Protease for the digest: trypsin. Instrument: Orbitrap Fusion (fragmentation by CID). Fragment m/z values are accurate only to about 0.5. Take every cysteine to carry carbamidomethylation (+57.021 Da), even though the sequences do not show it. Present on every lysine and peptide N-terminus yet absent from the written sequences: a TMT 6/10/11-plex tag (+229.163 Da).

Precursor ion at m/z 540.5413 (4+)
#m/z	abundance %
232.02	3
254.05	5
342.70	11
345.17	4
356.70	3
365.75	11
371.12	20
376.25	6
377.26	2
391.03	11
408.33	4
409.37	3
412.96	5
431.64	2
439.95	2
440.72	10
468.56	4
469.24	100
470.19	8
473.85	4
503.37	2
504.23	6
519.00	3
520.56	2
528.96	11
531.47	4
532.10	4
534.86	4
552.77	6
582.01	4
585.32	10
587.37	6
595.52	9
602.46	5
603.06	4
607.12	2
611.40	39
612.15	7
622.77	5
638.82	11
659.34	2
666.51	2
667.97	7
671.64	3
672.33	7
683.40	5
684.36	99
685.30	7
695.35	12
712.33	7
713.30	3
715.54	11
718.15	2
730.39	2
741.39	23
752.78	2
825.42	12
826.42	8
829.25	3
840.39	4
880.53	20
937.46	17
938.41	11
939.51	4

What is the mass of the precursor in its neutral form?
The expression (m/z − 1.00728) × 4 evaluates to 2158.136 Da.

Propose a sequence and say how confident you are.
DYFGLLFQESPEQK, near certain, 99%

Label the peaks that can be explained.
* 345.17 = b1
* 365.75 = y4^2
* 376.25 = y1
* 377.26 = y1+i
* 504.23 = y2
* 528.96 = y7-H2O^2
* 611.40 = y8^2
* 667.97 = y9^2
* 684.36 = a4
* 715.54 = b10^2 or y10-H2O^2
* 730.39 = y4
* 825.42 = b5

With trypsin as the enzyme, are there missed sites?
Zero.

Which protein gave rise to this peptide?
Band 4.1-like protein 2 (EPB41L2, O43491), residues 257 to 270.

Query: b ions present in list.
b1 and b5.

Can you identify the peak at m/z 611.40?
The ion observed at m/z 611.40 is y8^2. It represents the last 8 residues (FQESPEQK), charge 2+.